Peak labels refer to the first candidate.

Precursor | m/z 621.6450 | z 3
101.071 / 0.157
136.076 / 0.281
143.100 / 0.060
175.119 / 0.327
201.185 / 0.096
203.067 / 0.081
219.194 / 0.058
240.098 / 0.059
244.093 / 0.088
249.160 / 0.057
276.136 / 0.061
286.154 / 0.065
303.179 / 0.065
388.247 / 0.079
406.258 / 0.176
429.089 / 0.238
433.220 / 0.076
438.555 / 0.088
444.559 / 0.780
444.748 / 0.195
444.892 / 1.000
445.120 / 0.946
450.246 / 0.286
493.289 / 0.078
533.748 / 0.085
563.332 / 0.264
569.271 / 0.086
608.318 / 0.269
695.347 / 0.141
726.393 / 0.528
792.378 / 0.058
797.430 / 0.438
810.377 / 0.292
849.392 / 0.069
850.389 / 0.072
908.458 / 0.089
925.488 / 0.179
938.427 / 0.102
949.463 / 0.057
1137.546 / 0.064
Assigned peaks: y(1) +R 175.119; y(2) +Q 303.179; y(3) +F 450.246; y(4) +L 563.332; y(5) +Y 726.393; y(6) +A 797.430; y(7) +Q 925.488; b(1) +(itraq8)-T 406.258; b(2) +S 493.289; b(3) +D 608.318; b(4) +S 695.347; b(5) +D 810.377; b(6) +Q 938.427; b(8) +QA 1137.546; y(2)-NH3 286.154; y(3)-NH3 433.220; y(7)-NH3 908.458; b(5)-H2O 792.378; SD internal 203.067; DQ internal 244.093; FQ internal 276.136; immonium Q 101.071; immonium Y 136.076
Interpretation: (itraq8)-TSDSDQQAYLFQR - confident
Calculated mass: 1861.9113 Da
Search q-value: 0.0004
Neutral mass: 1861.913 Da
Stretches of unproven order: none

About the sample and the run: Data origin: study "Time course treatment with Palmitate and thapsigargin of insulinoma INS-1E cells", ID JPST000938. The sample under study is from Rattus rattus. Proteolysis was carried out with trypsin. Acquired on LTQ Orbitrap Velos with HCD.